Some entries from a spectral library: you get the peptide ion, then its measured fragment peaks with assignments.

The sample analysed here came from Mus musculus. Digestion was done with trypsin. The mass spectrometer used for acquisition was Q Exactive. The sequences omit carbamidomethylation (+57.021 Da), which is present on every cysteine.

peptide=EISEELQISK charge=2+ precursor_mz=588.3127
[84.061] 219
[86.097] 382 (immonium L/I)
[101.075] 65
[102.055] 139 (a1)
[120.081] 43
[129.084] 258
[130.082] 68
[136.075] 72
[147.111] 136 (y1)
[170.110] 56
[171.085] 42
[187.139] 114
[189.086] 121 (internal SE-CO)
[197.128] 374
[199.080] 129
[215.138] 999 (a2)
[216.139] 95
[217.083] 252 (internal SE)
[225.122] 120 (b2-H2O)
[234.144] 248 (y2)
[242.149] 101 (internal LQ)
[243.132] 115 (b2)
[259.092] 42 (internal EE)
[294.145] 36
[312.154] 105 (b3-H2O)
[328.126] 60
[346.123] 158 (internal SEE)
[347.216] 192
[353.181] 50
[371.195] 81
[423.185] 52
[441.197] 47 (b4-H2O)
[457.277] 43 (y4-H2O)
[458.261] 71 (y4-NH3)
[459.215] 83
[475.286] 107 (y4)
[570.237] 49 (b5-H2O)
[717.411] 173 (y6)
[846.452] 61 (y7)
[933.486] 233 (y8)
Assignment confidence: 0.99